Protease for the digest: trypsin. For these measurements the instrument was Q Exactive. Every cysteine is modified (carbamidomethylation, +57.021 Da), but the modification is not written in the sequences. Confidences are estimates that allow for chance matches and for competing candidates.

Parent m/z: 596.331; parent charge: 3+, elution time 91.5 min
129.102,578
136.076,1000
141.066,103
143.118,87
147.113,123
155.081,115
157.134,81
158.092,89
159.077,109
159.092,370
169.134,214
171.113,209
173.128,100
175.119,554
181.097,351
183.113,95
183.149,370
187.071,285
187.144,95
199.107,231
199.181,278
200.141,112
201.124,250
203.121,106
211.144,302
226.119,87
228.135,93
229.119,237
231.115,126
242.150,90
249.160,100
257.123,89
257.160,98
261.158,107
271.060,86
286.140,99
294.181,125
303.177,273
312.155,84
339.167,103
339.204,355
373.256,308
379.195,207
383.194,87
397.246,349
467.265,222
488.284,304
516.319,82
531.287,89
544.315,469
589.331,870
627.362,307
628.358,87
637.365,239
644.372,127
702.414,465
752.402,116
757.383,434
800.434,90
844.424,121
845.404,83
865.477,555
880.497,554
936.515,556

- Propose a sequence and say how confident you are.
  ADVPIQQVAYLTDVVR, firm

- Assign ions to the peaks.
  136.076 is imm Y, 158.092 is y1-NH3, 159.077 is a2, 175.119 is y1, 187.071 is b2, 257.160 is y2-NH3, 286.140 is b3, 312.155 is DVP internal, 339.204 is PIQ internal, 373.256 is y3, 383.194 is b4, 488.284 is y4, 589.331 is y5, 637.365 is PIQQVA internal, 702.414 is y6, 865.477 is y7, 936.515 is y8

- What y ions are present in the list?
  y1, y3, y4, y5, y6, y7 and y8.